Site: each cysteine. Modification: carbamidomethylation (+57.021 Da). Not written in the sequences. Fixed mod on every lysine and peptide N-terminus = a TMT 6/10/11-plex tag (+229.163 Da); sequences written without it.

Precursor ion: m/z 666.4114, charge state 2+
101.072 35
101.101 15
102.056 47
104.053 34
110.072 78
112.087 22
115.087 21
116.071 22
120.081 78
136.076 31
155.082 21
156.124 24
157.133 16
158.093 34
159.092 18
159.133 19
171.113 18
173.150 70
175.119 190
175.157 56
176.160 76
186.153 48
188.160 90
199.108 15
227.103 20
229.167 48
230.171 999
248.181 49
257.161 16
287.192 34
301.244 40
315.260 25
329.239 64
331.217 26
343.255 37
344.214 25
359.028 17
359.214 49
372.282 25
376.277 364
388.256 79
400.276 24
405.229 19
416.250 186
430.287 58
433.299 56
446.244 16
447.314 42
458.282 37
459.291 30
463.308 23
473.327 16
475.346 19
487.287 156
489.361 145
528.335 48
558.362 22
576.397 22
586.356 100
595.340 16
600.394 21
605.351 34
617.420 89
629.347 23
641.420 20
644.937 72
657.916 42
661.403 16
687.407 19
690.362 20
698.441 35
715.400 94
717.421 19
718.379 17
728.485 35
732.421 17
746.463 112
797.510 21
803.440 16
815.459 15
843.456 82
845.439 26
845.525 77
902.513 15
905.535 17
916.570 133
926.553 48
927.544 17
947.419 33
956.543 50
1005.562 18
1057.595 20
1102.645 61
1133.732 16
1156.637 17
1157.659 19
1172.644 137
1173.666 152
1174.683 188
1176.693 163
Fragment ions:
- 376.28: y1
- 489.36: y2
- 617.42: y3
- 746.46: y4
- 845.53: y5
- 916.57: y6
- 416.25: b1
- 487.29: b2
- 586.36: b3
- 715.40: b4
- 843.46: b5
- 956.54: b6
- 600.39: y3-NH3
- 388.26: a1
- 459.29: a2
- 558.36: a3
- 687.41: a4
- 815.46: a5
- 101.07: imm(Q)
- 102.06: imm(E)
- 159.09: imm(W)
- 230.17: cleaved tag
Sequences that fit:
* WAVEQLK (confidence 99%)
PTMs: only the fixed ones
Precursor mass error: +5.1 ppm
Intensity explained: 47%
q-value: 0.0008
Source protein: Calmegin (CLGN, A0A669BAT7)
Protein's organism: Oreochromis niloticus
Neutral mass: 1330.808 Da
Another precursor seems to contribute: GLQIGVEMVR (2+), giving y1 175.12, b2 400.28, y3 405.23, b3 528.34, b4 641.42, y6 690.36, b5 698.44, b6 797.51, b7 926.55, b8 1057.60

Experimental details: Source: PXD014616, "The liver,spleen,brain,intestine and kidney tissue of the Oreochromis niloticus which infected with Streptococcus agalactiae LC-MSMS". organism=Oreochromis niloticus niloticus. Proteolysis: trypsin. The peptide ions were fragmented by HCD; the mass spectrometer was Q Exactive.